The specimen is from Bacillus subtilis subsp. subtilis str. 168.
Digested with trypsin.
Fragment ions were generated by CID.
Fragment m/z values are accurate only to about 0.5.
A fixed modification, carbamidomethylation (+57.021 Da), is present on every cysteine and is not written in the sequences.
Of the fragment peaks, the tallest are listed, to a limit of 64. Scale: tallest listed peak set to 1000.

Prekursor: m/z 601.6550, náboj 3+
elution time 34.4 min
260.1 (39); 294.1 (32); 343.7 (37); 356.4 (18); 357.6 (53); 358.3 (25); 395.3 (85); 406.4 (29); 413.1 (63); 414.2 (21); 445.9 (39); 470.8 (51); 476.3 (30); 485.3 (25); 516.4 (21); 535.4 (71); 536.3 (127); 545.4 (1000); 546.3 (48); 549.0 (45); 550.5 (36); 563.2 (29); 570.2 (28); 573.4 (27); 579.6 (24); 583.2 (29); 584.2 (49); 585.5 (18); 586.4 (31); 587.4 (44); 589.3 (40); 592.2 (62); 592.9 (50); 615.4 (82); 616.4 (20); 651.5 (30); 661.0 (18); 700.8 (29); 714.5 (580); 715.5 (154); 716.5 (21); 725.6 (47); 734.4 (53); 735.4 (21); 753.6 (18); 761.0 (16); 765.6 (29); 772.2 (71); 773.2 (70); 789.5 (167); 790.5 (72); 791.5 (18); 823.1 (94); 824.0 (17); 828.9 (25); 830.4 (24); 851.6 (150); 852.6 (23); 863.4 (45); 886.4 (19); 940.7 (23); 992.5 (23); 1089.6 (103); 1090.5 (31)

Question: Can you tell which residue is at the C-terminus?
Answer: Lysine, written K.

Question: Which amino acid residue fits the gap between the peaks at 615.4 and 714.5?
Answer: The difference is 99.1, which corresponds to valine (V), residue mass 99.1.

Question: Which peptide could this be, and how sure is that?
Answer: IFRVVVPEEEETDIK
Probability correct: 0.99

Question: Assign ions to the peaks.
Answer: 260.1 [y2]; 476.3 [y4]; 734.4 [y6]; 863.4 [y7]; 992.5 [y8]; 1089.6 [y9]; 545.4 [y9²⁺]; 516.4 [b4]; 615.4 [b5]; 714.5 [b6]; 406.4 [b7²⁺]; 940.7 [b8]; 470.8 [b8²⁺]; 535.4 [b9²⁺]; 536.3 [y9-H2O²⁺]; 616.4 [b5+i]; 715.5 [b6+i]; 735.4 [y6+i]; 1090.5 [y9+i]

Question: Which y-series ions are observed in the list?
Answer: y2, y4, y6, y7, y8 and y9.